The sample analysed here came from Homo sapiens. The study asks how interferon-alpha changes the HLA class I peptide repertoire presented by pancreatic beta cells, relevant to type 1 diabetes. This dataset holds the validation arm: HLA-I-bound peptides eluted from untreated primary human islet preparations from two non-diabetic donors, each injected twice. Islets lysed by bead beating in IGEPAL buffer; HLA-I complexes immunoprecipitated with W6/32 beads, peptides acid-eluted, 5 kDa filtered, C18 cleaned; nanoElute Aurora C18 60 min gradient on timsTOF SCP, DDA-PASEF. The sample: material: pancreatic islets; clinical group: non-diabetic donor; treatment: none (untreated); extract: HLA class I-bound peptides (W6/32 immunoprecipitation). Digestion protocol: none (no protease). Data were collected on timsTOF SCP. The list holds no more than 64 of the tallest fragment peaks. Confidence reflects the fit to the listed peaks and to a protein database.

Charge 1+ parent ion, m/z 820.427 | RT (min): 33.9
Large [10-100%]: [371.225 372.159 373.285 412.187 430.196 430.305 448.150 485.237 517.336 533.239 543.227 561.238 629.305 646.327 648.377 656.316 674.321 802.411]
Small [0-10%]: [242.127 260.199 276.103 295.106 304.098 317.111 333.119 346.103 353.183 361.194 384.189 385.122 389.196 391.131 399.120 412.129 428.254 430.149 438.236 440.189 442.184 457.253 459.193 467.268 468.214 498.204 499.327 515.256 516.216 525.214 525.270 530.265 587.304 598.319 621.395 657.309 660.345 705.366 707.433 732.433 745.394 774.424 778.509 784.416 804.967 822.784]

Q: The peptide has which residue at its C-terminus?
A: Residue: lysine (K).

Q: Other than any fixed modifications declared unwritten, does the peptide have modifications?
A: Modifications to report: none.

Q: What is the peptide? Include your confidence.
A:
1. GDMSGLLK (confidence 99%)

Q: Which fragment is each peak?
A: [(561.238, "b(6)"), (648.377, "y(6)"), (533.239, "a(6)"), (674.321, "b(7)"), (448.150, "b(5)"), (543.227, "b(6)-H2O"), (646.327, "a(7)"), (517.336, "y(5)"), (430.305, "y(4)"), (656.316, "b(7)-H2O"), (802.411, "precursor-H2O"), (371.225, "internal SGLL"), (373.285, "y(3)"), (276.103, "a(3)"), (391.131, "b(4)"), (260.199, "y(2)"), (499.327, "y(5)-H2O"), (304.098, "b(3)"), (745.394, "y(7)-H2O"), (657.309, "b(7)-H2O 13C")]

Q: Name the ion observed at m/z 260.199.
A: Ion: y(2). m/z: 260.199. Corresponds to the last 2 residues (LK), charge 1+.

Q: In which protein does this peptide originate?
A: Angio-associated migratory cell protein (AAMP, Q13685), residues 152 to 159.